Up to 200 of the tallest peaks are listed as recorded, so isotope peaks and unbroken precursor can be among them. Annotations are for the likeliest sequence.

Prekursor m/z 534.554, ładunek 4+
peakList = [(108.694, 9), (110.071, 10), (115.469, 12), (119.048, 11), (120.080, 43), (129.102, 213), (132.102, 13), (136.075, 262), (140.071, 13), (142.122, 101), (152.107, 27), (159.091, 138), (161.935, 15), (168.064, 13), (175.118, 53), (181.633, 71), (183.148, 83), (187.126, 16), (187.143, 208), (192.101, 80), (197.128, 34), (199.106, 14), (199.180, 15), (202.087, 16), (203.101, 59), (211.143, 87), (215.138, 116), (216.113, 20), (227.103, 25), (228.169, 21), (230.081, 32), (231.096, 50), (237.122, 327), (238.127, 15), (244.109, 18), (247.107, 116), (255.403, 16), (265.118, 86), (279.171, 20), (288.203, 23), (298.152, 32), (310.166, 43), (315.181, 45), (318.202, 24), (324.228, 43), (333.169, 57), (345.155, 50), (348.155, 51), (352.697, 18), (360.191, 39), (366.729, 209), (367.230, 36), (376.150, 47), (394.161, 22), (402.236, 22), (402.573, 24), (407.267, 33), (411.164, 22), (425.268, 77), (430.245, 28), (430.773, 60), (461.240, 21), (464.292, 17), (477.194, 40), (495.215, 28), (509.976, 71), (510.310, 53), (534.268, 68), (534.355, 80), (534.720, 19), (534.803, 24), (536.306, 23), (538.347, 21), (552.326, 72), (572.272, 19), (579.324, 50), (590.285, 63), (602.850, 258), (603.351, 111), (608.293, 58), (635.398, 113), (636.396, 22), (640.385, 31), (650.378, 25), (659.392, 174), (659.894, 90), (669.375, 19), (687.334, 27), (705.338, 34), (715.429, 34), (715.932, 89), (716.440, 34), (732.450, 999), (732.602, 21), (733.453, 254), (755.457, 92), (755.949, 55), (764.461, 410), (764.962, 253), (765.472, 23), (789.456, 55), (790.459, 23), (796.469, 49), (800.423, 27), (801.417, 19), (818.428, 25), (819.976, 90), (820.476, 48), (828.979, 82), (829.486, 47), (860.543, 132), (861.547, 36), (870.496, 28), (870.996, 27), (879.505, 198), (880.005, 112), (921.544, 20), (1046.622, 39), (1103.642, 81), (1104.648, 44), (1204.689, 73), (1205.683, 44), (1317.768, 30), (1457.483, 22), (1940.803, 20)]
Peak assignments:
ion	m/z
y1+ +R	175.12
y2+ +I	288.20
y4+ +LH	538.35
y5+ +P	635.40
y5++	318.20
y6+ +P	732.45
y6++	366.73
y7+ +K	860.54
y7++	430.77
y8+ +W	1046.62
y9+ +G	1103.64
y9++	552.33
y10+ +T	1204.69
y10++	602.85
y10+++	402.24
y11+ +L	1317.77
y11++	659.39
y12++ +L	715.93
y13++ +P	764.46
y13+++	509.98
y14++ +E	828.98
y15++ +T	879.51
b2+ +IT	215.14
b5+ +YTE	608.29
b6+ +P	705.34
b7+ +L	818.43
y6-NH3+	715.43
y11-H2O++	650.38
y13-H2O++	755.46
y14-H2O++	819.98
y15-H2O++	870.50
b2-H2O+	197.13
b3-H2O+	360.19
b4-H2O+	461.24
b5-H2O+	590.29
b6-H2O+	687.33
b7-H2O+	800.42
a2+	187.14
int PL-CO	183.15
int EP-CO	199.11
int TE-CO	203.10
int PL	211.14
int GW-CO	216.11
int EP	227.10
int TE	231.10
int TY-CO	237.12
int GW	244.11
int TY-H2O	247.11
int TY	265.12
int WK	315.18
int PLL	324.23
int TGW	345.16
int YTE-H2O	376.15
int YTE	394.16
Imm-H	110.07
Imm-Y	136.08
Imm-W	159.09
int TY-CO isotope	238.13
y6++ isotope	367.23
y10+++ isotope	402.57
y13+++ isotope	510.31
y10++ isotope	603.35
y5+ isotope	636.40
y11++ isotope	659.89
y12++ isotope	716.44
y6+ isotope	733.45
y13++ isotope	764.96
y14-H2O++ isotope	820.48
y14++ isotope	829.49
y7+ isotope	861.55
y15-H2O++ isotope	871.00
y15++ isotope	880.01
y9+ isotope	1104.65
y10+ isotope	1205.68
Likeliest peptide: ITYTEPLLTGWKPPLHIR
How sure: secure, 99%
Formula: C102H159N25O25 | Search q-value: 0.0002 | Organism: Arabidopsis thaliana | Neutral mass: 2134.187 Da | Specificity: one end was not made by the enzyme

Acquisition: The sample was sourced from Arabidopsis thaliana. Recorded for this sample: genotype: DCS2 overexpression (YFP tag); treatment: immunoprecipitation bait DCS2 (YFP tag). The protease here was trypsin. How were the spectra acquired? On Orbitrap Fusion, using HCD.